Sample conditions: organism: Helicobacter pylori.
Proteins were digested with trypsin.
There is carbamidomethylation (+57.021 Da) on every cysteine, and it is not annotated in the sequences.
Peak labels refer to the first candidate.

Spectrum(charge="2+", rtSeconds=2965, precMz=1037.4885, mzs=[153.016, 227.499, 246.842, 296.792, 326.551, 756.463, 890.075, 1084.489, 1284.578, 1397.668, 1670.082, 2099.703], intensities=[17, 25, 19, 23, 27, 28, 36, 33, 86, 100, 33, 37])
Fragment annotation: y9 = 1084.489 | y11 = 1284.578 | y12 = 1397.668
Candidates, best first:
* LGYEDVLEAEHGVEAWEK: tentative
Measured neutral mass: 2072.962 Da